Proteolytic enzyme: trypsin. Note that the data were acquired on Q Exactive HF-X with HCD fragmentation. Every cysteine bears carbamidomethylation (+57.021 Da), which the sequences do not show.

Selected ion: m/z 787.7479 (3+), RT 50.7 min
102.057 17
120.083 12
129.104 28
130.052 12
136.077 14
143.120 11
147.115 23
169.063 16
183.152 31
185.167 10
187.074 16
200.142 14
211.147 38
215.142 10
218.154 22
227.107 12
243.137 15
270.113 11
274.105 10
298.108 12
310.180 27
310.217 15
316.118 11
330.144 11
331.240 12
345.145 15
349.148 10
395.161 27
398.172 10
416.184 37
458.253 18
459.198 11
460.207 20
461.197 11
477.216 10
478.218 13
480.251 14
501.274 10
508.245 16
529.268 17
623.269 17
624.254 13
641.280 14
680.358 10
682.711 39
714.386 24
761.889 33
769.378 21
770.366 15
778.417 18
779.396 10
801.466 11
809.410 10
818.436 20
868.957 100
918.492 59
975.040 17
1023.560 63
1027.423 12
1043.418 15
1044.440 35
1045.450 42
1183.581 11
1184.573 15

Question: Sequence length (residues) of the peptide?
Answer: Length: 21 residues.

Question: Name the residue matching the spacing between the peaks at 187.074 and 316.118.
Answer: The observed gap, 129.044, agrees with the residue mass of glutamate (E), 129.043.

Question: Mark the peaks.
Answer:
ion	m/z
y1	147.115
y2	218.154
y3	331.240
y13++	761.889
y14++	818.436
y15++	868.957
y16++	918.492
y17++	975.040
y18++	1023.560
y18+++	682.711
b2	187.074
b3	316.118
b12++	680.358
y1-H2O	129.104
y2-H2O	200.142
b2-H2O	169.063
b3-H2O	298.108
b4-H2O	395.161
b5-H2O	508.245
a1	102.057
int(PLV)	310.217
Y immonium	136.077

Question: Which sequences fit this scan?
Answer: {"EGEPLVTIYSNRENVDDVIAK": "confident"}